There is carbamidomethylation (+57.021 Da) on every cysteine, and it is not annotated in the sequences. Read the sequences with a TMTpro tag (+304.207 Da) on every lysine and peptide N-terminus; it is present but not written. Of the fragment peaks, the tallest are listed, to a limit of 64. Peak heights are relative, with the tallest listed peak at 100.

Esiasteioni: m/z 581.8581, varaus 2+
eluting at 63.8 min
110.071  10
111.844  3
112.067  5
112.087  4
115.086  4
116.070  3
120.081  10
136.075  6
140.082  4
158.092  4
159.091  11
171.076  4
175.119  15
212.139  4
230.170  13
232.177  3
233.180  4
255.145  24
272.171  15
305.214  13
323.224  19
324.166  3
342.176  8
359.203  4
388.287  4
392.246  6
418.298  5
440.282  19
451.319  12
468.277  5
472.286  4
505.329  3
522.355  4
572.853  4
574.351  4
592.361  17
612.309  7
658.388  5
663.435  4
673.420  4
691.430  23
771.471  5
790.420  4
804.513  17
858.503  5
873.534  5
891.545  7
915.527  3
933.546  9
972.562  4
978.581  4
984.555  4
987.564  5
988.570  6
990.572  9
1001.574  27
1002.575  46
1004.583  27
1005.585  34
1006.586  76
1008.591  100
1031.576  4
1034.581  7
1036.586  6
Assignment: SLSVLSPR
Est. probability: 0.99
Modified residues: only the fixed ones
Monoisotopic mass: 1161.7042 Da
Bond coverage: 7 of 7
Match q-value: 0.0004
Protein match: Smoothelin (SMTN, P53814)
Protein positions: 299-306
Taxon: Homo sapiens
Neutral mass: 1161.702 Da
Order not fixed by the main ion series: none
Fragment ions:
112.087  immonium R-NH3
158.092  y1-NH3
175.119  y1
255.145  y2-NH3
272.171  y2
305.214  intact tag
342.176  y3-NH3
359.203  y3
392.246  b1
472.286  y4
505.329  b2
572.853  precursor-H2O(2+)
574.351  b3-H2O
592.361  b3
658.388  y6
663.435  a4
673.420  b4-H2O
691.430  b4
771.471  y7
804.513  b5
873.534  b6-H2O
891.545  b6

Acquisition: Sample source (organism): Homo sapiens. The digesting enzyme was trypsin. The peptide ions were fragmented by HCD; the mass spectrometer was Orbitrap Exploris 480.